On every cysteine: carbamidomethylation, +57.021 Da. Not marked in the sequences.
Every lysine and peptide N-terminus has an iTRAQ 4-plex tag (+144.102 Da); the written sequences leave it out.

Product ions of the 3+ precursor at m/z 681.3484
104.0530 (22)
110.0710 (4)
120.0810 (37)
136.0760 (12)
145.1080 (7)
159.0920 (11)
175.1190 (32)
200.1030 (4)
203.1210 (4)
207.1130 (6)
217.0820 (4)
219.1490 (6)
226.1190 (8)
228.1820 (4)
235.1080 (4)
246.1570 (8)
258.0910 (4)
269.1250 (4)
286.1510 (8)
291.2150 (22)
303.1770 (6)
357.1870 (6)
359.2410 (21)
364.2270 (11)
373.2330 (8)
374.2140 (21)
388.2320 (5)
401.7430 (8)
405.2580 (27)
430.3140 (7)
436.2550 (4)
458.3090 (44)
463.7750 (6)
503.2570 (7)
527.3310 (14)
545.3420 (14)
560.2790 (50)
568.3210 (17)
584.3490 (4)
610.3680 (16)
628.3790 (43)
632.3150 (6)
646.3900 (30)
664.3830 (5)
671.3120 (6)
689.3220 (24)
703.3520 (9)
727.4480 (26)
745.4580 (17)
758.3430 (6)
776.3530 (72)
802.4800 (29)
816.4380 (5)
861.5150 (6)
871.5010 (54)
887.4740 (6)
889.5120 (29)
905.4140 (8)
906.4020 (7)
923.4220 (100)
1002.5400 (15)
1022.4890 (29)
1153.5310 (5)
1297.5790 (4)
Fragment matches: 175.12 y1 | 303.18 y2 | 374.21 y3 | 503.26 y4 | 560.28 y5 | 689.32 y6 | 776.35 y7 | 923.42 y8 | 1022.49 y9 | 1153.53 y10 | 1297.58 y12 | 246.16 b1 | 359.24 b2 | 458.31 b3 | 545.34 b4 | 646.39 b5 | 745.46 b6 | 802.48 b7 | 889.51 b8 | 286.15 y2-NH3 | 357.19 y3-NH3 | 671.31 y6-H2O | 758.34 y7-H2O | 905.41 y8-H2O | 906.40 y8-NH3 | 527.33 b4-H2O | 628.38 b5-H2O | 727.45 b6-H2O | 871.50 b8-H2O | 1002.54 b9-H2O | 430.31 a3 | 861.52 a8 | 200.10 internal AQ | 207.11 internal FS-CO | 217.08 internal SE | 235.11 internal FS | 104.05 imm M | 120.08 imm F | 145.11 intact tag
Likeliest peptide: TLVSTVGSMVFSEGEAQR [0.99]
Elemental formula: C84[13C]3H144N23[15N]O30S
Calculated mass: 2041.0272 Da
Precursor error: -1.9 ppm
Intensity explained: 79%
Bond coverage: 17 of 17
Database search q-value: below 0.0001
Organism: Mus musculus
Order taken from the database: none

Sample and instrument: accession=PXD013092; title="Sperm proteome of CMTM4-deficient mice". Organism of origin: Mus musculus. The protease used was trypsin. Spectrometer: Q Exactive.